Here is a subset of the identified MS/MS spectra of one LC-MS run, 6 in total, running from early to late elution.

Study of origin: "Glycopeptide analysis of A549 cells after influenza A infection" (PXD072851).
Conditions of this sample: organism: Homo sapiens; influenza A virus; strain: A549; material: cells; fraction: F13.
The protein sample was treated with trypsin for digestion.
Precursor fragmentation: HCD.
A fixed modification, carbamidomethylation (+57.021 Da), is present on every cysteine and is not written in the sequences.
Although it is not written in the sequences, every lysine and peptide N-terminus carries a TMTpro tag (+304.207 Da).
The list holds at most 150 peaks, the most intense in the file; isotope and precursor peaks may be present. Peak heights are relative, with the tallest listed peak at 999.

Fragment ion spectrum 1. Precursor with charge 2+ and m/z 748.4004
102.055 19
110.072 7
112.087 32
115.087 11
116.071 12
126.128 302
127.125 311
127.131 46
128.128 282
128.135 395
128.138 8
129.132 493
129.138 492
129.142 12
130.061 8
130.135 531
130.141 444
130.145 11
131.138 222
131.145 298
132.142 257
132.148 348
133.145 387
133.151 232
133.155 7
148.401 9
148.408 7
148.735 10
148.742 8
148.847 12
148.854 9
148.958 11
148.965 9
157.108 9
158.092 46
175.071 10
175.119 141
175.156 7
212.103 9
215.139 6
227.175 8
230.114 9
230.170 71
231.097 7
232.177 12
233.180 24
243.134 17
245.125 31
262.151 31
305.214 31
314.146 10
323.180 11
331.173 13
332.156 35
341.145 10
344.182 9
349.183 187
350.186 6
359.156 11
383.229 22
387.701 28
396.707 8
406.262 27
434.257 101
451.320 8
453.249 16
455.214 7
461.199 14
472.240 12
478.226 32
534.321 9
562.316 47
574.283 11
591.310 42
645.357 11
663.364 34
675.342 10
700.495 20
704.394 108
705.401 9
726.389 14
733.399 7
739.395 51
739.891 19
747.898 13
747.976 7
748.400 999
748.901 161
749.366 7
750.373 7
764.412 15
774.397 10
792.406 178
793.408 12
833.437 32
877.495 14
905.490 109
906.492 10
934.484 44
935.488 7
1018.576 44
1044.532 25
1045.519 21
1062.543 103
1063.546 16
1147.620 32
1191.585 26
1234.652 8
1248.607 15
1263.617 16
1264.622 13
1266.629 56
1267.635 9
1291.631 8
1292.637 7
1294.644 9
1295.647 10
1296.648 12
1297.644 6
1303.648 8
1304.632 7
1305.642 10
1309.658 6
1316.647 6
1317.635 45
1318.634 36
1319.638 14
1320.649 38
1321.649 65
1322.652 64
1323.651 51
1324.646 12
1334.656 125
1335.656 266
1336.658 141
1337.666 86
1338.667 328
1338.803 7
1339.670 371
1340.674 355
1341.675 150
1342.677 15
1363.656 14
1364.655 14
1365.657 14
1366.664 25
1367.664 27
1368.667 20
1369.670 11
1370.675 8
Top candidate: EQTEILESSR
Assignment confidence: 99%
Other candidates: none in contention
Precursor error: +0.8 ppm | Matched intensity: 73%
Fragment assignments: 175.119 y1 | 262.151 y2 | 349.183 y3 | 478.226 y4 | 591.310 y5 | 704.394 y6 | 833.437 y7 | 934.484 y8 | 1062.543 y9 | 434.257 b1 | 562.316 b2 | 663.364 b3 | 792.406 b4 | 905.490 b5 | 1018.576 b6 | 1147.620 b7 | 1234.652 b8 | 157.108 y1-H2O | 158.092 y1-NH3 | 245.125 y2-NH3 | 331.173 y3-H2O | 332.156 y3-NH3 | 461.199 y4-NH3 | 574.283 y5-NH3 | 1044.532 y9-H2O | 1045.519 y9-NH3 | 645.357 b3-H2O | 774.397 b4-H2O | 406.262 a1 | 534.321 a2 | 764.412 a4 | 877.495 a5 | 739.395 parent-H2O++ | 748.400 parent++ | 175.071 internal SS | 212.103 internal QT-H2O | 215.139 internal EI-CO | 227.175 internal IL | 230.114 internal QT | 231.097 internal TE | 243.134 internal EI | 341.145 internal QTE-H2O | 344.182 internal TEI | 359.156 internal QTE | 472.240 internal QTEI | 102.055 imm(E) | 112.087 imm(R-NH3) | 305.214 tag ion | 126.128 tag reporter | 127.125 tag reporter | 127.131 tag reporter | 128.128 tag reporter | 128.135 tag reporter | 128.138 tag reporter | 129.132 tag reporter | 129.138 tag reporter | 129.142 tag reporter | 130.135 tag reporter | 130.141 tag reporter | 130.145 tag reporter | 131.138 tag reporter | 131.145 tag reporter | 132.142 tag reporter | 132.148 tag reporter | 133.145 tag reporter | 133.151 tag reporter | 133.155 tag reporter | 350.186 y3 M+1 | 705.401 y6 M+1 | 739.891 parent-H2O++ M+1 | 748.901 parent++ M+1 | 793.408 b4 M+1 | 906.492 b5 M+1 | 935.488 y8 M+1 | 1063.546 y9 M+1

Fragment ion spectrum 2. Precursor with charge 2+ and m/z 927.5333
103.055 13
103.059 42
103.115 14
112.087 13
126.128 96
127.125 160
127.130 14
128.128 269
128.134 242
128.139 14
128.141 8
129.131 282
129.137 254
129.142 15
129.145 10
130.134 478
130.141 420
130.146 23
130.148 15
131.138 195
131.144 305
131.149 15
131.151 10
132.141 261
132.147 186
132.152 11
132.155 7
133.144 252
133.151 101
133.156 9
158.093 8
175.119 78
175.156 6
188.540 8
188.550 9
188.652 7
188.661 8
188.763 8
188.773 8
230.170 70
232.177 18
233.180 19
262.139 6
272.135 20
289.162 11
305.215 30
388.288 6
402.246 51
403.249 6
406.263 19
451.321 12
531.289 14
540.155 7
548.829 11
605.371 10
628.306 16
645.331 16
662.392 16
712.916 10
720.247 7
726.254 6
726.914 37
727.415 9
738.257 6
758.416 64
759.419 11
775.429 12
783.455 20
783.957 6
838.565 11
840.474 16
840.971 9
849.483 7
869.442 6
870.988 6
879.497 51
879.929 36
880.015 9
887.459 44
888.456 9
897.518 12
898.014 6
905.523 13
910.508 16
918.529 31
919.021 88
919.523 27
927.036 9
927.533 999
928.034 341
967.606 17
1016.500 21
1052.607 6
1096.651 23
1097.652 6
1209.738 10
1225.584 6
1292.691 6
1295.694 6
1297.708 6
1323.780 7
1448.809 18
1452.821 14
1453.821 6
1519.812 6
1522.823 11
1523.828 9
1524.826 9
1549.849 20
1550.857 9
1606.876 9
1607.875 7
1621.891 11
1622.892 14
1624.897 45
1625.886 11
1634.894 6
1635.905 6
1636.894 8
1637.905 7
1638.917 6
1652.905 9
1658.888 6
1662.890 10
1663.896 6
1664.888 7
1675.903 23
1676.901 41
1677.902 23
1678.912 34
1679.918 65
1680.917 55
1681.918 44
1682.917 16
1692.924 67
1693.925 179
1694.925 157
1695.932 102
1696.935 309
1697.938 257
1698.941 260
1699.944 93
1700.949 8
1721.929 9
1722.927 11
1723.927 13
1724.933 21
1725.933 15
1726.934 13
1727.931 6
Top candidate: TKEEINELNR
Assignment confidence: 99%
Other candidates: none in contention
Precursor error: +0.9 ppm | Matched intensity: 69%
Fragment assignments: 175.119 y1 | 289.162 y2 | 402.246 y3 | 531.289 y4 | 645.331 y5 | 758.416 y6 | 887.459 y7 | 1016.500 y8 | 1448.809 y9 | 406.263 b1 | 838.565 b2 | 967.606 b3 | 1096.651 b4 | 1209.738 b5 | 605.371 b5++ | 1323.780 b6 | 662.392 b6++ | 1452.821 b7 | 726.914 b7++ | 783.455 b8++ | 840.474 b9++ | 158.093 y1-NH3 | 272.135 y2-NH3 | 628.306 y5-NH3 | 869.442 y7-H2O | 918.529 parent-H2O++ | 919.021 parent-NH3++ | 927.533 parent++ | 112.087 imm(R-NH3) | 305.215 tag ion | 126.128 tag reporter | 127.125 tag reporter | 127.130 tag reporter | 128.128 tag reporter | 128.134 tag reporter | 128.139 tag reporter | 128.141 tag reporter | 129.131 tag reporter | 129.137 tag reporter | 129.142 tag reporter | 129.145 tag reporter | 130.134 tag reporter | 130.141 tag reporter | 130.146 tag reporter | 130.148 tag reporter | 131.138 tag reporter | 131.144 tag reporter | 131.149 tag reporter | 131.151 tag reporter | 132.141 tag reporter | 132.147 tag reporter | 132.152 tag reporter | 132.155 tag reporter | 133.144 tag reporter | 133.151 tag reporter | 133.156 tag reporter | 403.249 y3 M+1 | 727.415 b7++ M+1 | 759.419 y6 M+1 | 783.957 b8++ M+1 | 840.971 b9++ M+1 | 888.456 y7 M+1 | 919.523 parent-NH3++ M+1 | 928.034 parent++ M+1 | 1097.652 b4 M+1 | 1453.821 b7 M+1

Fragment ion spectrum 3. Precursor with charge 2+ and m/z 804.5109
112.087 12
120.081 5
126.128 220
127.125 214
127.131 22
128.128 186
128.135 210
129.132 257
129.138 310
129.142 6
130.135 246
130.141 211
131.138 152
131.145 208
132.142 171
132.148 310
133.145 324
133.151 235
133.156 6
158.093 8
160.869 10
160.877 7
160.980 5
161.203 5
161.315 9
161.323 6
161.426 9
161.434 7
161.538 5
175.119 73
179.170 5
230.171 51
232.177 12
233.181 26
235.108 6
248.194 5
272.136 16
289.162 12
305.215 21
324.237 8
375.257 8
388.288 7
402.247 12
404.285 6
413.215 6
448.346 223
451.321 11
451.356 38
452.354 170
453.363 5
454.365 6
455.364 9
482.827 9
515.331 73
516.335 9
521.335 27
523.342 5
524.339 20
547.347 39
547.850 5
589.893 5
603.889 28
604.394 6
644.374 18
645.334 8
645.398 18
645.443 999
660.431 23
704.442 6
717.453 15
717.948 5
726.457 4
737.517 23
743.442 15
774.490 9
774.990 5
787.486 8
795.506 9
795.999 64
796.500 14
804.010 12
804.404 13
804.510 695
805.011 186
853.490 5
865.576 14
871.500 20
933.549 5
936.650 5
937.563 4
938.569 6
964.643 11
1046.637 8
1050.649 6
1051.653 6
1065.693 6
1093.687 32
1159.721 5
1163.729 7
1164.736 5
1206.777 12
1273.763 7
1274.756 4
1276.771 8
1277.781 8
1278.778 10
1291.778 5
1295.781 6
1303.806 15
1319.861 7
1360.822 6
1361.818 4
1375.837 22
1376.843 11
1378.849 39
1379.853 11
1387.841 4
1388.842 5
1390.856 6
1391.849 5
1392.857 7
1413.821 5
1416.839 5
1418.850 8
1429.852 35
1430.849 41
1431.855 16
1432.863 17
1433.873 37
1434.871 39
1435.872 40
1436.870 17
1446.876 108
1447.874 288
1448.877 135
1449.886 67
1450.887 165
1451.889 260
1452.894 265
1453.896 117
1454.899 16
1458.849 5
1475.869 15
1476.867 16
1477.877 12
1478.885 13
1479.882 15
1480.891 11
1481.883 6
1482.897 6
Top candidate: KQVEILNR
Assignment confidence: 99%
Other candidates: none in contention
Precursor error: +3.5 ppm | Matched intensity: 55%
Fragment assignments: 175.119 y1 | 289.162 y2 | 402.247 y3 | 515.331 y4 | 644.374 y5 | 743.442 y6 | 871.500 y7 | 737.517 b1 | 865.576 b2 | 964.643 b3 | 1093.687 b4 | 547.347 b4++ | 1206.777 b5 | 603.889 b5++ | 1319.861 b6 | 660.431 b6++ | 717.453 b7++ | 158.093 y1-NH3 | 272.136 y2-NH3 | 853.490 y7-H2O | 936.650 a3 | 1065.693 a4 | 795.506 parent-H2O++ | 795.999 parent-NH3++ | 804.510 parent++ | 112.087 imm(R-NH3) | 305.215 tag ion | 126.128 tag reporter | 127.125 tag reporter | 127.131 tag reporter | 128.128 tag reporter | 128.135 tag reporter | 129.132 tag reporter | 129.138 tag reporter | 129.142 tag reporter | 130.135 tag reporter | 130.141 tag reporter | 131.138 tag reporter | 131.145 tag reporter | 132.142 tag reporter | 132.148 tag reporter | 133.145 tag reporter | 133.151 tag reporter | 133.156 tag reporter | 516.335 y4 M+1 | 547.850 b4++ M+1 | 604.394 b5++ M+1 | 796.500 parent-NH3++ M+1 | 805.011 parent++ M+1

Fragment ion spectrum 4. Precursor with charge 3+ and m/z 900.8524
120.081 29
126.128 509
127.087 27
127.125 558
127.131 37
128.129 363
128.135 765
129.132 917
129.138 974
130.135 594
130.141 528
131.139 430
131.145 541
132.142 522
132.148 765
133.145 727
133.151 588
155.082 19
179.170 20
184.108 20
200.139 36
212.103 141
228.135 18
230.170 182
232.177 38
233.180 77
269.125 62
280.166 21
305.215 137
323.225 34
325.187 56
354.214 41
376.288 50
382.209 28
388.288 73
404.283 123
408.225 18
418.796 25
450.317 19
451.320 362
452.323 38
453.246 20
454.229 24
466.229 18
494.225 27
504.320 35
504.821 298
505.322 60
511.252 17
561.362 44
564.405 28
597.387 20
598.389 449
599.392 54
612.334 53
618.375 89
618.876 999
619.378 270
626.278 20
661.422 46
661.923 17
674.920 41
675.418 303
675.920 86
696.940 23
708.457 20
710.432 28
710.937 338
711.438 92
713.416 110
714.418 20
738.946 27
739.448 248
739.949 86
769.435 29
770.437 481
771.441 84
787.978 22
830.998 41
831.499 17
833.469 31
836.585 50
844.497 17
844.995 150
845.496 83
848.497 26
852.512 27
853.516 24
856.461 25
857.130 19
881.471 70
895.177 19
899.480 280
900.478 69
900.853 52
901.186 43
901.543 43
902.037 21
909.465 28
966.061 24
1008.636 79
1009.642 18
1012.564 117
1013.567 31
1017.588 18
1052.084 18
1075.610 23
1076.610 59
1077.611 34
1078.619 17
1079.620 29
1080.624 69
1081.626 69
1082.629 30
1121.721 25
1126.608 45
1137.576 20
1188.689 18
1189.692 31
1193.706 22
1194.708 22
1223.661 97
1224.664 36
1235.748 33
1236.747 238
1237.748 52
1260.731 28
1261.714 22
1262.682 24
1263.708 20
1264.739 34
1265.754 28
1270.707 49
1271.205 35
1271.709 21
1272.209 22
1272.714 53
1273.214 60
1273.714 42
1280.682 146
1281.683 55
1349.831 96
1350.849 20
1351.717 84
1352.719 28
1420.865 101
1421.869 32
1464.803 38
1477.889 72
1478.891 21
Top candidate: VKGDLDIAGPNLEGDFK
Assignment confidence: 99%
Other candidates: none in contention
Precursor error: +1.4 ppm | Matched intensity: 86%
Fragment assignments: 451.320 y1 | 598.389 y2 | 713.416 y3 | 770.437 y4 | 1012.564 y6 | 1126.608 y7 | 1223.661 y8 | 612.334 y8++ | 1280.682 y9 | 1351.717 y10 | 1464.803 y11 | 404.283 b1 | 836.585 b2 | 418.796 b2++ | 1008.636 b4 | 504.821 b4++ | 1121.721 b5 | 561.362 b5++ | 1236.747 b6 | 618.876 b6++ | 1349.831 b7 | 675.418 b7++ | 1420.865 b8 | 710.937 b8++ | 1477.889 b9 | 739.448 b9++ | 787.978 b10++ | 844.995 b11++ | 966.061 b13++ | 1052.084 b15++ | 881.471 y5-H2O | 1262.682 y9-H2O | 376.288 a1 | 895.177 parent-NH3+++ | 900.853 parent+++ | 127.087 internal GP-CO | 155.082 internal GP | 184.108 internal PN-CO | 200.139 internal NL-CO | 212.103 internal PN | 228.135 internal NL | 269.125 internal GPN | 325.187 internal PNL | 382.209 internal GPNL | 454.229 internal PNLE | 511.252 internal PNLEG | 626.278 internal PNLEGD | 120.081 imm(F) | 305.215 tag ion | 126.128 tag reporter | 127.125 tag reporter | 127.131 tag reporter | 128.129 tag reporter | 128.135 tag reporter | 129.132 tag reporter | 129.138 tag reporter | 130.135 tag reporter | 130.141 tag reporter | 131.139 tag reporter | 131.145 tag reporter | 132.142 tag reporter | 132.148 tag reporter | 133.145 tag reporter | 133.151 tag reporter | 452.323 y1 M+1 | 505.322 b4++ M+1 | 599.392 y2 M+1 | 619.378 b6++ M+1 | 675.920 b7++ M+1 | 711.438 b8++ M+1 | 714.418 y3 M+1 | 739.949 b9++ M+1 | 771.441 y4 M+1 | 845.496 b11++ M+1 | 901.186 parent+++ M+1 | 1009.642 b4 M+1 | 1013.567 y6 M+1 | 1224.664 y8 M+1 | 1237.748 b6 M+1 | 1281.683 y9 M+1 | 1352.719 y10 M+1 | 1421.869 b8 M+1 | 1478.891 b9 M+1

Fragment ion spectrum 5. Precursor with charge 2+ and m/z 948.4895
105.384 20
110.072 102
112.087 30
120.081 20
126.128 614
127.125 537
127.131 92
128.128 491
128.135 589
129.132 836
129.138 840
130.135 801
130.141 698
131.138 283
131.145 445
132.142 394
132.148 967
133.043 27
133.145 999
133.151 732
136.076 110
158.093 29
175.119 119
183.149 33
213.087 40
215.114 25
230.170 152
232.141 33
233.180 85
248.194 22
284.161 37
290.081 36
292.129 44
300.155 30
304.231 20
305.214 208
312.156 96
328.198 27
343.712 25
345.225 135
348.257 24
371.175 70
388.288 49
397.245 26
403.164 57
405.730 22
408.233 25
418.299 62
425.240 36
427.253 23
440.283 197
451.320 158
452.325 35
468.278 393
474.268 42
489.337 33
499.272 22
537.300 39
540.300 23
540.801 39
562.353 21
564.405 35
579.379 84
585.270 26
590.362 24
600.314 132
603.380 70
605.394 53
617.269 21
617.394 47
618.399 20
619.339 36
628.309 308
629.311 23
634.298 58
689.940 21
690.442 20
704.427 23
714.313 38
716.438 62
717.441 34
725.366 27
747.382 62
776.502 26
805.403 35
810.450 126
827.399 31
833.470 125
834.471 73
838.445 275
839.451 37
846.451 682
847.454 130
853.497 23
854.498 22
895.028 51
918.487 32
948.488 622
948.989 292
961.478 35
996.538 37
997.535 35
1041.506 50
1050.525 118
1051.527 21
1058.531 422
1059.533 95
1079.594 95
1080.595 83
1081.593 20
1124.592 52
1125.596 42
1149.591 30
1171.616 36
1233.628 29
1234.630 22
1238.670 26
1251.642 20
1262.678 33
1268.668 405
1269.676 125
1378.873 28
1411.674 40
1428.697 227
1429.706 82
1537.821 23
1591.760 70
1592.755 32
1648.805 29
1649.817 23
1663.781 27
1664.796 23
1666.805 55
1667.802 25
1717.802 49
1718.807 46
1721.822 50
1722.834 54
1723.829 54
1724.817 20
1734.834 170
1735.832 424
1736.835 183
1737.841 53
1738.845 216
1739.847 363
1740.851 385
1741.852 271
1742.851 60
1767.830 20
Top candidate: YCPIPDVLCELGR
Assignment confidence: 99%
Other candidates: none in contention
Precursor error: +2.0 ppm | Matched intensity: 75%
Fragment assignments: 175.119 y1 | 232.141 y2 | 345.225 y3 | 474.268 y4 | 634.298 y5 | 747.382 y6 | 846.451 y7 | 961.478 y8 | 1058.531 y9 | 1171.616 y10 | 1268.668 y11 | 1428.697 y12 | 468.278 b1 | 628.309 b2 | 725.366 b3 | 838.445 b4 | 1050.525 b6 | 1149.591 b7 | 1262.678 b8 | 158.093 y1-NH3 | 215.114 y2-NH3 | 328.198 y3-NH3 | 617.269 y5-NH3 | 1041.506 y9-NH3 | 1251.642 y11-NH3 | 1411.674 y12-NH3 | 440.283 a1 | 600.314 a2 | 810.450 a4 | 948.488 parent++ | 213.087 internal PD | 290.081 internal CE | 300.155 internal ELG | 312.156 internal PDV | 371.175 internal CPI | 403.164 internal LCE | 425.240 internal IPDV | 585.270 internal PDVLC | 714.313 internal PDVLCE | 112.087 imm(R-NH3) | 133.043 imm(C(cam)) | 136.076 imm(Y) | 305.214 tag ion | 126.128 tag reporter | 127.125 tag reporter | 127.131 tag reporter | 128.128 tag reporter | 128.135 tag reporter | 129.132 tag reporter | 129.138 tag reporter | 130.135 tag reporter | 130.141 tag reporter | 131.138 tag reporter | 131.145 tag reporter | 132.142 tag reporter | 132.148 tag reporter | 133.145 tag reporter | 133.151 tag reporter | 629.311 b2 M+1 | 839.451 b4 M+1 | 847.454 y7 M+1 | 948.989 parent++ M+1 | 1051.527 b6 M+1 | 1059.533 y9 M+1 | 1269.676 y11 M+1 | 1429.706 y12 M+1
Another precursor seems to contribute: LAQSEYQLLADIIPEHHQK [z=3] - 451.320 y1 | 489.337 b2 | 579.379 y2 | 617.394 b3 | 704.427 b4 | 716.438 y3 | 833.470 b5 | 853.497 y4 | 996.538 b6 | 1079.594 y6 | 1124.592 b7

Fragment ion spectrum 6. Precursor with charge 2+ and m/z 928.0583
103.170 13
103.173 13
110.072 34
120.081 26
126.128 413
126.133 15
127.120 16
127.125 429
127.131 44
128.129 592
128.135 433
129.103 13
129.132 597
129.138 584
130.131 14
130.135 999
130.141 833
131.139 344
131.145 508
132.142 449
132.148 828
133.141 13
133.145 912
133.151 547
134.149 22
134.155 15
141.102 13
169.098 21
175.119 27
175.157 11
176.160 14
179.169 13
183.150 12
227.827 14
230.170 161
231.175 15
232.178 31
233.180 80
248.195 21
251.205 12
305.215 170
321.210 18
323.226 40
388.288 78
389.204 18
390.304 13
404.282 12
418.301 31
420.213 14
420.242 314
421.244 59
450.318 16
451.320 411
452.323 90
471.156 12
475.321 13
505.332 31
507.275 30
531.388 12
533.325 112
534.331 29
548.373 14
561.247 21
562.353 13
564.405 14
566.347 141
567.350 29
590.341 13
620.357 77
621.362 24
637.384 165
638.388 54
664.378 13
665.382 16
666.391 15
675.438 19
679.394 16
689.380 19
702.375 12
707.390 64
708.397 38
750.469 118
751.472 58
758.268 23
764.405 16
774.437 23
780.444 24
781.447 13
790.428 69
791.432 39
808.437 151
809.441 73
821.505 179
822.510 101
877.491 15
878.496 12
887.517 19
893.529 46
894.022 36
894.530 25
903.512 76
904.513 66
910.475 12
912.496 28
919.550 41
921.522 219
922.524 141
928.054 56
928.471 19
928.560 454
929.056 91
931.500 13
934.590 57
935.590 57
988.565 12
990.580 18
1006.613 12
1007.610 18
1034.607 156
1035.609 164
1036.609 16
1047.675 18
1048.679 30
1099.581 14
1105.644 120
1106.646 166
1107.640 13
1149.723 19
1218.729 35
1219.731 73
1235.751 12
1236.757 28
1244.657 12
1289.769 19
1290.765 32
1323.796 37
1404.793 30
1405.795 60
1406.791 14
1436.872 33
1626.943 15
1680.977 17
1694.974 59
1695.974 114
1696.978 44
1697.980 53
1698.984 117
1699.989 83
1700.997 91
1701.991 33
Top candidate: DISSTLIALADK
Assignment confidence: 99%
Other candidates: none in contention
Precursor error: +3.3 ppm | Matched intensity: 81%
Fragment assignments: 451.320 y1 | 566.347 y2 | 637.384 y3 | 750.469 y4 | 821.505 y5 | 934.590 y6 | 1047.675 y7 | 1235.751 y9 | 420.242 b1 | 533.325 b2 | 620.357 b3 | 707.390 b4 | 808.437 b5 | 921.522 b6 | 1034.607 b7 | 1105.644 b8 | 1218.729 b9 | 1289.769 b10 | 1404.793 b11 | 689.380 b4-H2O | 790.428 b5-H2O | 903.512 b6-H2O | 505.332 a2 | 679.394 a4 | 780.444 a5 | 893.529 a6 | 1006.613 a7 | 919.550 parent-NH3++ | 928.054 parent++ | 389.204 internal ISST | 305.215 tag ion | 126.128 tag reporter | 126.133 tag reporter | 127.120 tag reporter | 127.125 tag reporter | 127.131 tag reporter | 128.129 tag reporter | 128.135 tag reporter | 129.132 tag reporter | 129.138 tag reporter | 130.131 tag reporter | 130.135 tag reporter | 130.141 tag reporter | 131.139 tag reporter | 131.145 tag reporter | 132.142 tag reporter | 132.148 tag reporter | 133.141 tag reporter | 133.145 tag reporter | 133.151 tag reporter | 134.149 tag reporter | 134.155 tag reporter | 421.244 b1 M+1 | 452.323 y1 M+1 | 534.331 b2 M+1 | 567.350 y2 M+1 | 621.362 b3 M+1 | 638.388 y3 M+1 | 708.397 b4 M+1 | 751.472 y4 M+1 | 781.447 a5 M+1 | 791.432 b5-H2O M+1 | 809.441 b5 M+1 | 822.510 y5 M+1 | 894.530 a6 M+1 | 904.513 b6-H2O M+1 | 922.524 b6 M+1 | 935.590 y6 M+1 | 1035.609 b7 M+1 | 1036.609 b7 M+2